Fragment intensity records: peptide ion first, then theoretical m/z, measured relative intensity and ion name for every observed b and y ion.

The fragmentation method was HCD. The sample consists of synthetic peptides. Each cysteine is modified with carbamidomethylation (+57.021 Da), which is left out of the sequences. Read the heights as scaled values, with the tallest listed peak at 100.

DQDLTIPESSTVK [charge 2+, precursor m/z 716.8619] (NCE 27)
<peaks>
(147.113, 1.1) y1
(244.093, 20.0) b2
(359.120, 39.5) b3
(472.204, 8.6) b4
(521.293, 3.6) y5
(573.251, 10.4) b5
(686.336, 4.9) b6
(747.388, 100.0) y7
(860.472, 28.5) y8
(961.520, 51.7) y9
(1074.604, 9.8) y10
(1187.543, 12.1) b11
(1189.631, 18.3) y11
</peaks>

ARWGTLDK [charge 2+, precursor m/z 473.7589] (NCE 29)
<peaks>
(147.113, 54.2) y1
(228.146, 10.3) b2
(262.140, 43.7) y2
(286.651, 1.7) b5^2+
(343.193, 0.6) b6^2+
(375.224, 5.3) y3
(400.706, 1.2) b7^2+
(414.225, 2.2) b3
(438.240, 2.7) y7^2+
(471.246, 5.2) b4
(476.271, 1.2) y4
(533.293, 3.6) y5
(572.294, 32.1) b5
(685.378, 39.6) b6
(719.372, 12.1) y6
(800.405, 100.0) b7
</peaks>

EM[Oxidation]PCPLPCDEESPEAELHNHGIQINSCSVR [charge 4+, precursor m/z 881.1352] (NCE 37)
<peaks>
(175.119, 50.3) y1
(274.187, 10.3) y2
(277.085, 49.7) b2
(521.250, 15.8) y4
(534.169, 26.3) b4
(608.282, 25.7) y5
(635.820, 18.9) y11^2+
(687.669, 11.6) y18^3+
(692.841, 16.5) y12^2+
(722.325, 45.6) y6
(744.305, 20.5) b6
(761.371, 29.5) y13^2+
(817.913, 29.7) y14^2+
(835.409, 46.4) y7
(882.434, 19.8) y15^2+
(917.952, 33.9) y16^2+
(963.468, 58.2) y8
(964.440, 24.8) y25^3+
(982.474, 11.0) y17^2+
(1031.000, 58.5) y18^2+
(1074.516, 47.0) y19^2+
(1076.552, 21.4) y9
(1133.573, 100.0) y10
(1203.559, 14.4) y21^2+
(1261.072, 12.5) y22^2+
(1270.632, 55.0) y11
(1341.088, 8.2) y23^2+
(1384.675, 46.7) y12
(1389.614, 11.2) y24^2+
(1521.734, 26.0) y13
(1634.818, 8.6) y14
</peaks>

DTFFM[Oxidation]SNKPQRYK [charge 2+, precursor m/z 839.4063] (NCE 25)
<peaks>
(310.176, 5.3) y2
(364.150, 11.9) b3
(466.277, 6.9) y3
(511.219, 11.7) b4
(584.301, 11.9) y9^2+
(657.835, 28.7) y10^2+
(658.254, 7.1) b5
(684.822, 13.8) b11^2+
(691.389, 87.0) y5
(731.369, 32.6) y11^2+
(766.354, 29.6) b12^2+
(781.893, 100.0) y12^2+
(819.484, 14.6) y6
(859.329, 5.2) b7
(933.526, 9.3) y7
(987.424, 7.9) b8
(1020.559, 18.1) y8
(1167.594, 12.0) y9
</peaks>

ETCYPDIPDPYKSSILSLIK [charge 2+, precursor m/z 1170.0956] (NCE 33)
<peaks>
(147.113, 27.5) y1
(231.098, 8.8) b2
(260.197, 31.1) y2
(373.281, 11.9) y3
(391.128, 95.5) b3
(460.313, 35.7) y4
(554.192, 27.6) b4
(573.397, 17.1) y5
(624.882, 18.3) y11^2+
(651.244, 3.3) b5
(730.922, 23.5) y13^2+
(766.271, 11.2) b6
(787.464, 27.1) y14^2+
(860.545, 27.0) y8
(879.355, 24.3) b7
(893.503, 45.6) y16^2+
(975.035, 5.4) y17^2+
(988.640, 14.1) y9
(1248.756, 100.0) y11
(1363.783, 5.1) y12
(1460.836, 93.7) y13
(1786.000, 11.2) y16
</peaks>

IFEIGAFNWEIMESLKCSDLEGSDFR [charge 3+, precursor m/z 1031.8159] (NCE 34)
<peaks>
(175.119, 35.5) y1
(261.160, 100.0) b2
(322.187, 94.5) y2
(390.202, 69.0) b3
(581.268, 27.5) y5
(710.310, 13.4) y6
(823.394, 32.7) y7
(887.393, 11.0) y15^2+
(943.935, 13.5) y16^2+
(1008.456, 12.8) y17^2+
(1025.453, 19.8) y9
(1101.496, 14.9) y18^2+
(1158.517, 12.0) y19^2+
(1185.484, 39.4) y10
(1296.081, 14.7) y22^2+
(1313.579, 30.6) y11
(1513.695, 19.0) y13
(1642.738, 12.0) y14
(1773.778, 13.7) y15
(1886.862, 9.7) y16
</peaks>

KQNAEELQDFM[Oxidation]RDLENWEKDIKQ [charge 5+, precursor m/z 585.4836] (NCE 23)
<peaks>
(147.076, 13.0) y1
(257.161, 1.5) b2
(286.145, 6.4) b5^2+
(350.667, 7.9) b6^2+
(371.204, 6.7) b3
(388.255, 7.8) y3
(407.209, 3.6) b7^2+
(442.241, 16.7) b4
(471.238, 2.1) b8^2+
(528.751, 6.5) b9^2+
(530.775, 2.2) y8^2+
(571.283, 19.7) b5
(574.282, 1.6) y13^3+
(595.296, 2.3) y9^2+
(623.305, 11.3) y14^3+
(661.647, 55.5) y15^3+
(700.326, 50.4) b6
(704.334, 100.0) y16^3+
(709.352, 1.8) y11^2+
(742.028, 32.7) y17^3+
(785.042, 27.2) y18^3+
(813.410, 8.2) b7
</peaks>

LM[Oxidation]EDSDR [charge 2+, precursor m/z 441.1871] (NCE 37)
<peaks>
(175.119, 82.4) y1
(290.146, 8.2) y2
(377.178, 74.2) y3
(492.205, 51.8) y4
(621.247, 100.0) y5
(768.283, 19.1) y6
</peaks>

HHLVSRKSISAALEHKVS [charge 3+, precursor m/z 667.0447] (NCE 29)
<peaks>
(106.050, 12.5) y1
(275.125, 100.0) b2
(300.161, 68.6) y5^2+
(333.213, 46.8) y3
(388.209, 12.0) b3
(470.272, 18.0) y4
(473.272, 10.7) b8^2+
(529.815, 13.3) b9^2+
(608.849, 8.5) b11^2+
(644.368, 15.6) b12^2+
(700.910, 13.5) b13^2+
(765.431, 65.5) b14^2+
(806.462, 23.0) y15^2+
(833.960, 33.3) b15^2+
(863.005, 86.8) y16^2+
(931.534, 35.8) y17^2+
</peaks>

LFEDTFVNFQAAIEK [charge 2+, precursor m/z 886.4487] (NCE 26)
<peaks>
(147.113, 9.9) y1
(261.160, 73.6) b2
(276.155, 25.9) y2
(389.239, 15.1) y3
(390.202, 11.3) b3
(460.277, 26.4) y4
(505.229, 24.0) b4
(531.314, 24.1) y5
(606.277, 19.9) b5
(659.372, 24.1) y6
(753.345, 15.8) b6
(806.441, 29.2) y7
(852.414, 12.5) b7
(920.484, 100.0) y8
(1019.552, 92.8) y9
(1166.620, 64.0) y10
(1267.668, 38.5) y11
(1382.695, 46.3) y12
(1511.738, 41.3) y13
</peaks>

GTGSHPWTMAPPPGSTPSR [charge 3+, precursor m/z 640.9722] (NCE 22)
<peaks>
(216.098, 1.5) b3
(351.182, 3.7) y7^2+
(399.709, 10.6) y8^2+
(448.235, 100.0) y9^2+
(478.208, 0.9) b9^2+
(483.754, 4.4) y10^2+
(513.727, 6.2) b10^2+
(562.253, 13.1) b11^2+
(610.779, 9.4) b12^2+
(701.358, 14.7) y7
(798.410, 15.7) y8
(853.409, 2.7) y16^2+
(881.920, 1.2) y17^2+
(895.463, 11.3) y9
(955.409, 3.0) b9
(1026.446, 46.4) b10
</peaks>

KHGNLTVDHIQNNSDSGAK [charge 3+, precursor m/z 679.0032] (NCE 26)
<peaks>
(147.113, 1.2) y1
(266.161, 1.3) b2
(362.203, 3.2) y4
(501.759, 4.5) b9^2+
(517.249, 1.4) y10^2+
(558.301, 2.7) b10^2+
(585.779, 2.0) y11^2+
(622.331, 1.8) b11^2+
(643.292, 1.4) y12^2+
(679.352, 100.0) b12^2+
(743.350, 1.1) y14^2+
(792.348, 1.3) y8
(837.403, 2.4) b15^2+
(856.914, 1.3) y16^2+
(865.453, 0.9) b8
(885.424, 11.9) y17^2+
(920.407, 3.7) y9
(953.954, 6.8) y18^2+
(1002.512, 1.4) b9
(1033.491, 1.4) y10
</peaks>

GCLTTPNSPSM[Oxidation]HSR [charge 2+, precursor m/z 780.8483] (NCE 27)
<peaks>
(175.119, 5.0) y1
(218.059, 23.9) b2
(331.143, 14.9) b3
(399.210, 5.4) y3
(432.191, 11.6) b4
(514.733, 24.8) y9^2+
(533.239, 7.2) b5
(565.256, 17.9) y10^2+
(615.780, 9.6) y11^2+
(672.322, 13.7) y12^2+
(730.330, 16.7) y6
(817.362, 5.7) y7
(931.405, 5.3) y8
(1028.458, 100.0) y9
(1129.505, 21.8) y10
(1230.553, 16.6) y11
</peaks>